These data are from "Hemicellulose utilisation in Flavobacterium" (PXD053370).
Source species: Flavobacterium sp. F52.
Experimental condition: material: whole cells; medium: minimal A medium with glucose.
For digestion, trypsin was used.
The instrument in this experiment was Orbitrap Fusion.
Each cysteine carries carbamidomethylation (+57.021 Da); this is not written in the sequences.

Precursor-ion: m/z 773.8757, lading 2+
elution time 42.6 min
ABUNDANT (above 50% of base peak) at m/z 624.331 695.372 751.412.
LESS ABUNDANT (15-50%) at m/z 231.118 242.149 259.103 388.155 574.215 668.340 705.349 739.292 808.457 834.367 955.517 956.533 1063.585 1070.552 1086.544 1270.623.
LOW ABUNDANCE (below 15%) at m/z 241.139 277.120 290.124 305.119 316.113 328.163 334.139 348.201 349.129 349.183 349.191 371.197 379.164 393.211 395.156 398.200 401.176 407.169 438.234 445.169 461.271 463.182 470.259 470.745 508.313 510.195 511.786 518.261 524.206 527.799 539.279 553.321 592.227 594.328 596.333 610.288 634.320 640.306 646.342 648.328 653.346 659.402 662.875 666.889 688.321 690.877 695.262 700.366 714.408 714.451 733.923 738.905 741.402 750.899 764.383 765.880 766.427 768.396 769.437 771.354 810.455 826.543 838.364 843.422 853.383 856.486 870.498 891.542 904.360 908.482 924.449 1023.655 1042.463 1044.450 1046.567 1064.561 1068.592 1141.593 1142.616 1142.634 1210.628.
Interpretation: EFEADFIAYLNSK
Estimated confidence: 50%
Other candidates: EFEADFLAYLNSK 50%
Leucine and isoleucine cannot be told apart here.
Interpreted peaks, taking the likeliest candidate:
  695.372 y6
  624.331 y5
  808.457 y7
  574.215 b5-H2O
  388.155 b3-H2O
  955.517 y8
  739.292 b6
  834.367 b7-H2O
  1070.552 y9
  1270.623 y11
  259.103 b2-H2O
  1141.593 y10
  463.182 internal FEAD
  592.227 b5
  334.139 internal ADF
  277.120 b2
  461.271 y4
  316.113 internal EAD